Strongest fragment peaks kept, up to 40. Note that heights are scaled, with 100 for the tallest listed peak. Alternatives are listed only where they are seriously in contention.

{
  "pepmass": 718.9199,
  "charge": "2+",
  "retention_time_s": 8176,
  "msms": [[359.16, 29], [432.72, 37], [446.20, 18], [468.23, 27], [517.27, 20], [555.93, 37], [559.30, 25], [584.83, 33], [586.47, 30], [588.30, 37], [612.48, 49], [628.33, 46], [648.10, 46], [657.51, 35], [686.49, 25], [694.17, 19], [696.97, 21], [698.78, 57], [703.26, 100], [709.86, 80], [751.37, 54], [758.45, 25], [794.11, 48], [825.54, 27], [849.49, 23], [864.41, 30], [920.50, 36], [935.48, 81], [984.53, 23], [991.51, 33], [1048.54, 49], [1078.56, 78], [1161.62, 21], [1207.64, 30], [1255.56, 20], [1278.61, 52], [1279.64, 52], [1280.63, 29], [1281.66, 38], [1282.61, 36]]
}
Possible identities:
- [TMT6plex]-ESAAYLALLTR | 0.99
PTMs: a TMT 6/10/11-plex tag on the N-terminus | Formula: C62[13C]4H110N15[15N]O19 | Monoisotopic mass: 1435.8238 Da | Precursor error: +1.0 ppm | Intensity explained: 40% | Protein's organism: Homo sapiens | Neutral mass: 1435.825 Da | Order not fixed by the main ion series: T10-R11
Fragment matches: [(686.49, "y6"), (849.49, "y7"), (920.50, "y8"), (991.51, "y9"), (1078.56, "y10"), (359.16, "b1"), (446.20, "b2"), (517.27, "b3"), (588.30, "b4"), (751.37, "b5"), (864.41, "b6"), (935.48, "b7"), (1048.54, "b8"), (1161.62, "b9"), (709.86, "precursor-H2O 2+")]

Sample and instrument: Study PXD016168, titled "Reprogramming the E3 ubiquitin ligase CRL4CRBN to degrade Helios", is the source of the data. The sample analysed here came from Homo sapiens. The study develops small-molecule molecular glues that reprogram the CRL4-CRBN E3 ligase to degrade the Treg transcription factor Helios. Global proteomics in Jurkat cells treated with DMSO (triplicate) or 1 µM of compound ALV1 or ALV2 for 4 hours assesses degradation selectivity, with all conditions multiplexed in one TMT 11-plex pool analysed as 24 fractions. Sample conditions: run type: fraction series; strain: Jurkat; material: cells; health: T-cell acute lymphoblastic leukemia cell line; time: 4 hours; tmt channels: vehicle (DMSO) x3, ALV1 1 µM, ALV2 1 µM; fraction: 6. The peptides come from proteins digested with trypsin. Instrument: Orbitrap Fusion Lumos; fragmentation: CID. Fragment masses are of low resolution, good to about 0.5 m/z.